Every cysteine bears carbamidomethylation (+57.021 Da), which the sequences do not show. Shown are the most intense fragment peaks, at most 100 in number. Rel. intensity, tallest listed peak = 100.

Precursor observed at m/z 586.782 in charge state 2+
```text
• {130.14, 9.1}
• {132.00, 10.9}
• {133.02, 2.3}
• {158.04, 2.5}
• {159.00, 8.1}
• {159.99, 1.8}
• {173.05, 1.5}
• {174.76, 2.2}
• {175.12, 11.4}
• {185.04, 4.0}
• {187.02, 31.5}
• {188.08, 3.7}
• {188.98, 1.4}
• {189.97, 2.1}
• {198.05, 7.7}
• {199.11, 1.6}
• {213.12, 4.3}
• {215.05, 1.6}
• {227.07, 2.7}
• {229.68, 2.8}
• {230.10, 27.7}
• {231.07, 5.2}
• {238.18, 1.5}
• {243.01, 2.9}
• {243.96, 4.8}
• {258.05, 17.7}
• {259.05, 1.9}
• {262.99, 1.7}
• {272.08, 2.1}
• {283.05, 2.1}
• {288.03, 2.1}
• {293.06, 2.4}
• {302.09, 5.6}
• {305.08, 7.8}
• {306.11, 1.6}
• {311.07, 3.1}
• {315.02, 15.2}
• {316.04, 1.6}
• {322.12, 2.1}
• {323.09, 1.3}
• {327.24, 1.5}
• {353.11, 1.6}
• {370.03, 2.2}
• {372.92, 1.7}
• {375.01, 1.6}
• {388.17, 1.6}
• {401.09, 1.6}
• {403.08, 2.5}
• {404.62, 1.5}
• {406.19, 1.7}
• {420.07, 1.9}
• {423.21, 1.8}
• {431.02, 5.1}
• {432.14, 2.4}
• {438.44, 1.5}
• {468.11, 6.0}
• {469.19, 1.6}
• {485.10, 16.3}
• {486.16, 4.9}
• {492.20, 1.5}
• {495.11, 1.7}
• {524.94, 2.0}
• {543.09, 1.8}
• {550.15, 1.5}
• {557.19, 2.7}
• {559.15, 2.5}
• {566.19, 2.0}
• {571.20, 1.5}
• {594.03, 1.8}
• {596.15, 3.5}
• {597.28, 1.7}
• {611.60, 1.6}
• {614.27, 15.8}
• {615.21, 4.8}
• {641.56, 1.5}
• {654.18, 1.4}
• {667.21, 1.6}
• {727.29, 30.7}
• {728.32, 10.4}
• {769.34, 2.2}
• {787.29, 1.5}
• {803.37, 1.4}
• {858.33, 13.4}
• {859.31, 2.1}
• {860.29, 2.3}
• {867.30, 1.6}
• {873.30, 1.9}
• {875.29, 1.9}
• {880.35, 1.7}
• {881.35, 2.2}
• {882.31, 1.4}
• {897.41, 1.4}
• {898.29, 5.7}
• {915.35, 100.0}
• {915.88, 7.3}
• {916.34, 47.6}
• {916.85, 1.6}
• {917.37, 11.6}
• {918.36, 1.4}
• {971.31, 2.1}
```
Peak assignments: 175.12 y1, 322.12 y2, 485.10 y3, 614.27 y4, 727.29 y5, 858.33 y6, 915.35 y7, 258.05 b2, 315.02 b3, 559.15 b5, 158.04 y1-17, 305.08 y2-17, 468.11 y3-17, 596.15 y4-18, 898.29 y7-17, 230.10 a2, 159.00 imm W, 469.19 y3-17 isotope, 486.16 y3 isotope, 597.28 y4-18 isotope, 615.21 y4 isotope, 728.32 y5 isotope, 859.31 y6 isotope
Match: AWGMLEYFR
Certainty: 0.99
PTMs: none
Chemical formula: C56H77N13O13S
Monoisotopic mass: 1171.5485 Da
Bond coverage: 7 of 8
Observed mass: 1171.549 Da
Order not shown by the fragments: A1-W2

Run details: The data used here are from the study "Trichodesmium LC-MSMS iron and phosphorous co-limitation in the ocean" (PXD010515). The material is from Trichodesmium erythraeum IMS101. Conditions of this sample: strain: IMS101. Proteins were proteolysed with trypsin. Spectra from Orbitrap Fusion. MS2 resolution: low (0.5 m/z tolerance).